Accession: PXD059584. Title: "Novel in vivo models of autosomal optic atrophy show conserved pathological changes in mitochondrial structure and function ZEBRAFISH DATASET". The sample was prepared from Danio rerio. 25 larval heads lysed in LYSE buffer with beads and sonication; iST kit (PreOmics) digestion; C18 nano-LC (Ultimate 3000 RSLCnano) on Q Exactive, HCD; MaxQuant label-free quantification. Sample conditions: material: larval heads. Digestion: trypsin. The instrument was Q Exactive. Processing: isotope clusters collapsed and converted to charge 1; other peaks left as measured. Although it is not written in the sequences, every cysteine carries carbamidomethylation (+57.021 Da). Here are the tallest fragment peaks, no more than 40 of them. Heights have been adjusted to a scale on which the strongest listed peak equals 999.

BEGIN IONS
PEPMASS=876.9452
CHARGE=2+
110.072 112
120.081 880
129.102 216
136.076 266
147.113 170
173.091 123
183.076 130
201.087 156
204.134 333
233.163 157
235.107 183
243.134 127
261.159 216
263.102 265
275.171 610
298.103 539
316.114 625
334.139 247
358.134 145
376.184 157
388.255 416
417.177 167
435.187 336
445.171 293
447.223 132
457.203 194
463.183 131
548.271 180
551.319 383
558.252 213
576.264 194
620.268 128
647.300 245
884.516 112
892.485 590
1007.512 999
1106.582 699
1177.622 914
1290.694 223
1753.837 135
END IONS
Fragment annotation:
m/z 147.113: y1 +K
m/z 204.134: y2 +G
m/z 275.171: y3 +A
m/z 388.255: y4 +I
m/z 551.319: y5 +Y
m/z 892.485: y9
m/z 1007.512: y10 +D
m/z 1106.582: y11 +V
m/z 1177.622: y12 +A
m/z 1290.694: y13 +L
m/z 201.087: b2 +EA
m/z 316.114: b3 +D
m/z 463.183: b4 +F
m/z 576.264: b5 +L
m/z 647.300: b6 +A
m/z 129.102: y1-H2O
m/z 183.076: b2-H2O
m/z 298.103: b3-H2O
m/z 445.171: b4-H2O
m/z 558.252: b5-H2O
m/z 173.091: a2
m/z 435.187: a4
m/z 548.271: a5
m/z 233.163: int FL-CO
m/z 235.107: int DF-CO
m/z 261.159: int FL
m/z 263.102: int DF
m/z 334.139: int ADF
m/z 358.134: int DGGQ
m/z 376.184: int DFL
m/z 447.223: int ADFL
m/z 120.081: imm. F
m/z 136.076: imm. Y
Proposed sequence: EADFLAVDGGQVYIAGK
Probability: 0.99
PTMs: none; Molecular formula: C79H121N19O26; Share of listed intensity explained: 92%; Bonds covered: 12 of 16; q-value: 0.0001; Source protein: Serotransferrin (tfa, B8JL43); Protein positions: 378-394; Species: Danio rerio; Order not shown by the fragments: E1-A2, G9-V12